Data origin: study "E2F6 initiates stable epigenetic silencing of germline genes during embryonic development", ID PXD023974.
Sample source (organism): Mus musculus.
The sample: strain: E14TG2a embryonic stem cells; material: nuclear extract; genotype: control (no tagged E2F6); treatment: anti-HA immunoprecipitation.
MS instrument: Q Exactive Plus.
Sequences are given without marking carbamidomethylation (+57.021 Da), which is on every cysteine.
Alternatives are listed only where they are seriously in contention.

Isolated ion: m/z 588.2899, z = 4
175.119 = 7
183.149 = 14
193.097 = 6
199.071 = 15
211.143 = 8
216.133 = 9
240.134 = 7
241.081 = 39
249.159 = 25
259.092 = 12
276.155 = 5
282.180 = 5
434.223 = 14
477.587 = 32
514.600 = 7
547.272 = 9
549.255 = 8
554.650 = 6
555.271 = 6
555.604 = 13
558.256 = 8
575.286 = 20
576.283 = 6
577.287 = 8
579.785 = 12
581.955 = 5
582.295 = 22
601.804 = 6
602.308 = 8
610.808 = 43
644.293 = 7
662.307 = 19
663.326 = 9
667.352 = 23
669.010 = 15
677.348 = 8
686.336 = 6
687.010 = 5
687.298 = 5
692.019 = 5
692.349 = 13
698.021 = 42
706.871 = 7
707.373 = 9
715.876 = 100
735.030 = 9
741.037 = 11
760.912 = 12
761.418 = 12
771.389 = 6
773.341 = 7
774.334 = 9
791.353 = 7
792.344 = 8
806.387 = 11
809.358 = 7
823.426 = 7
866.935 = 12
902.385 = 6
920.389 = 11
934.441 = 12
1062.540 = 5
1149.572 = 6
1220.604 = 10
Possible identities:
  [+42.0106]-SESGSKSSQPLASKQEKDGTEK [0.99]
PTMs: acetylation on the N-terminus | Chemical formula: C95H160N28O41 | Calculated monoisotopic mass: 2349.1296 Da | Backbone bonds with an ion: 17 of 21 | Protein: High mobility group protein HMG-I/HMG-Y (Hmga1, P17095)
Assigned peaks:
715.88  y13^2
610.81  y11^2
698.02  y20^3
241.08  b2-H2O
477.59  y13^3
667.35  y12^2
575.29  y10^2
669.01  y19^3
183.15  internal PL-CO
434.22  y4
934.44  y8
259.09  b2
866.94  y16^2
741.04  y21^3
920.39  b9
806.39  y7
1220.60  y11
774.33  b8-H2O
707.37  y13-NH3^2
216.13  internal SK
792.34  b8
549.26  y5
211.14  internal PL
677.35  y6
602.31  y11-H2O^2+i
706.87  y13-H2O^2
823.43  y15^2
1149.57  y10
902.39  b9-H2O
601.80  y11-H2O^2
771.39  y14-NH3^2
687.30  b7-H2O
282.18  internal PLA
276.16  y2
1062.54  y9